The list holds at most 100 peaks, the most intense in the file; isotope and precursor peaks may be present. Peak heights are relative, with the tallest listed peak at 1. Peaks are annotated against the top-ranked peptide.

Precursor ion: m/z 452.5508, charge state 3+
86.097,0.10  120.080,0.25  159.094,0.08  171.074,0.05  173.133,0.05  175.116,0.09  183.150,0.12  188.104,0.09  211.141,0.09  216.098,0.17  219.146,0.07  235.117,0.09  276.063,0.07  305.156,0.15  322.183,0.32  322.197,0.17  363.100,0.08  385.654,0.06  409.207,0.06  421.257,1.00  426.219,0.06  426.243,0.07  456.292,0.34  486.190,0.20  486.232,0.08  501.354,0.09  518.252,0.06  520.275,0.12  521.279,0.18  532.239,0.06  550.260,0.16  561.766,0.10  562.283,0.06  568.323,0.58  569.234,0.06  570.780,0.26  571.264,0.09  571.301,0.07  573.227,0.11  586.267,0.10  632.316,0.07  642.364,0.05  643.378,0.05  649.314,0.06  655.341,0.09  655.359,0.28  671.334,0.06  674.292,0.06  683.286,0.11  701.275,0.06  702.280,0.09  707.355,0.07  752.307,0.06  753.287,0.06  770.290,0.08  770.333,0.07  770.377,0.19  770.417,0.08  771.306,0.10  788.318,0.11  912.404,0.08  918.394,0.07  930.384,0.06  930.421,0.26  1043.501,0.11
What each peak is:
86.097  imm L/I
120.080  imm F
175.116  y1
188.104  a2
216.098  b2
305.156  y2-17
322.183  y2
363.100  int. C[Carbamidomethyl]DS
409.207  b4-17
421.257  y3
426.243  b4
561.766  y9-18^2
568.323  y4
569.234  b5-17
570.780  y9^2
586.267  b5
655.359  y5
683.286  b6-18
770.377  y6
771.306  b7-17
788.318  b7
912.404  y7-18
930.421  y7
1043.501  y8
Possible identities:
#1 NTPLC[Carbamidomethyl]DSFVFR (0.99)
PTMs: carbamidomethylation on C5
Chemical formula: C60H90N16O18S
Mass error: -2.5 ppm
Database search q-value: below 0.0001
From protein: Fatty acid CoA ligase Acsl3 (ACSL3, O95573)
Taxon: Homo sapiens
Precursor neutral mass: 1354.631 Da

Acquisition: The sample is from Homo sapiens. Experimental condition: material: induced pluripotent stem cells; strain: 32R1-P32. Digestion was done with trypsin. Measured on TripleTOF 5600.